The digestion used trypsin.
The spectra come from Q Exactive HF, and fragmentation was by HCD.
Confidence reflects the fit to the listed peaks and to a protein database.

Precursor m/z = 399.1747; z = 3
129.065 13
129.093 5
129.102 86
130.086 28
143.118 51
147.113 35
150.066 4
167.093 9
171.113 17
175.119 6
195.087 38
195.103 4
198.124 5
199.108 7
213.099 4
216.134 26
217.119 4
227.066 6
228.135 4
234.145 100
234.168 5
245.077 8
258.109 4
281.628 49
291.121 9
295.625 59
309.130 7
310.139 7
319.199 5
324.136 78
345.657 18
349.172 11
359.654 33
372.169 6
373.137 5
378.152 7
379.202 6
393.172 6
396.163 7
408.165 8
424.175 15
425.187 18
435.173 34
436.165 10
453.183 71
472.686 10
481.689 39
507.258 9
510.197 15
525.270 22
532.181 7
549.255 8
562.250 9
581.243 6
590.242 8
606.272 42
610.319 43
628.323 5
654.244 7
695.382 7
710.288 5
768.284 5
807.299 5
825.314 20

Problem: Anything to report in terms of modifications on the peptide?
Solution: No modifications to list.

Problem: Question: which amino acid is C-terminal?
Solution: Lysine, written K.

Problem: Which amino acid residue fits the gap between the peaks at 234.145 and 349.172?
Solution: Taking the difference yields 115.027, in agreement with aspartate (D), residue mass 115.027.

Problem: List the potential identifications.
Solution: DSKGDSQEDSK
Confidence: 0.95
Close rivals: none close

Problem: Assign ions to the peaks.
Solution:
y1-H2O 129.102
y1-NH3 130.086
y1 147.113
y2-H2O 216.134
y2-NH3 217.119
y2 234.145
b6²⁺ 295.625
y3 349.172
b7²⁺ 359.654
int. QED 373.137
parent-H2O³⁺ 393.172
b8²⁺ 424.175
b9-H2O²⁺ 472.686
b9²⁺ 481.689
a6 562.250
b6 590.242
y5 606.272

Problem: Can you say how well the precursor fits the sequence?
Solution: The computed m/z is 399.1740; the error is therefore +1.9 ppm.